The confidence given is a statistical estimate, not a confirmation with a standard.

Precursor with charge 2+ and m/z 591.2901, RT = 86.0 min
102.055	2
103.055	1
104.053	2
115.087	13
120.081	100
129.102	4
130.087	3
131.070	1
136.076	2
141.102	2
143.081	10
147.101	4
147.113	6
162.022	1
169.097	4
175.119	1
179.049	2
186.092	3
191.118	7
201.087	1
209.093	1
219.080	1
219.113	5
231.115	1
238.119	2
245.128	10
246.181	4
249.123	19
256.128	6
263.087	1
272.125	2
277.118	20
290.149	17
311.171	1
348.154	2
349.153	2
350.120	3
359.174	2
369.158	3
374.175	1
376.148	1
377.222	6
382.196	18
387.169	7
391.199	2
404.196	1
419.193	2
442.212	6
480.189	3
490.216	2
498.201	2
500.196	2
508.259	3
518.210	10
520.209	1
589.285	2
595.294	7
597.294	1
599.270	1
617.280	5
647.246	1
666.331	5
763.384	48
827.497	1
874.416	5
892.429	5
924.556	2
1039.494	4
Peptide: AAFEPASMMVK
Certainty: very strong, 99%
Competing matches: none in contention
Calculated monoisotopic mass: 1180.5621 Da; Precursor neutral mass: 1180.566 Da; Termini: one end was not made by the enzyme; Order taken from the database: none
Assigned peaks: imm. E = 102.055, imm. M = 104.053, a2 = 115.087, imm. F = 120.081, y1-18 = 129.102, y1-17 = 130.087, internal PA-28 = 141.102, b2 = 143.081, y1 = 147.113, internal PA = 169.097, internal AF-28 = 191.118, internal SM = 219.080, internal AF = 219.113, internal MV = 231.115, internal PAS-18 = 238.119, y2 = 246.181, internal FE-28 = 249.123, internal PAS = 256.128, internal MM = 263.087, internal FE = 277.118, b3 = 290.149, internal AFE = 348.154, internal SMM = 350.120, y3 = 377.222, y7^2 = 382.196, internal PASM = 387.169, a4 = 391.199, b4 = 419.193, y4 = 508.259, internal PASMM = 518.210, y5 = 595.294, internal PASMMV = 617.280, y6 = 666.331, y7 = 763.384, y8-18 = 874.416, y8 = 892.429, y9 = 1039.494

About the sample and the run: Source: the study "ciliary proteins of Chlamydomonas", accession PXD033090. Species of origin: Chlamydomonas reinhardtii. Recorded for this sample: strain: 21gr (CC-1690, mt+); genotype: wild type; material: cilia. Peptides were produced with trypsin as the protease. The instrument in this experiment was Q Exactive HF; ions were fragmented by HCD.